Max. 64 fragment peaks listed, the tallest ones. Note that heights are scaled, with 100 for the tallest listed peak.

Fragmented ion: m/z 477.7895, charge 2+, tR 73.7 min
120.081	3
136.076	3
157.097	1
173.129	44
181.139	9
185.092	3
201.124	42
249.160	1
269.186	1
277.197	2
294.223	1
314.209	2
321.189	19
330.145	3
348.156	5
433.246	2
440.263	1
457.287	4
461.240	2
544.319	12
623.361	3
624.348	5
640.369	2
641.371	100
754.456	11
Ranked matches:
1. SLIPSYIR(+6.02) (high, 99%)
PTMs: a heavy SILAC label on R8
Molecular formula: C38[13C]6H73N11O12
Theoretical neutral mass: 953.5641 Da
Precursor error: +0.3 ppm
Bonds covered: 6 of 7
Neutral mass: 953.564 Da
Fragment annotation: Imm-Y = 136.076, int(PS-CO) = 157.097, a2 = 173.129, y1 = 181.139, int(PS) = 185.092, b2 = 201.124, y2-NH3 = 277.197, y2 = 294.223, b3 = 314.209, y5^2 = 321.189, int(PSY-H2O) = 330.145, int(PSY) = 348.156, y3-NH3 = 440.263, y3 = 457.287, int(IPSY) = 461.240, y4 = 544.319, y5-H2O = 623.361, y5-NH3 = 624.348, y5 = 641.371, y6 = 754.456

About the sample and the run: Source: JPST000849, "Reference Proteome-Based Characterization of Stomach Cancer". The sample was obtained from Homo sapiens. Sample conditions: strain: SNU-1; material: cells; health: stomach cancer; fraction: fraction 7. Proteins were digested with trypsin. The spectra come from Q Exactive, and fragmentation was by HCD.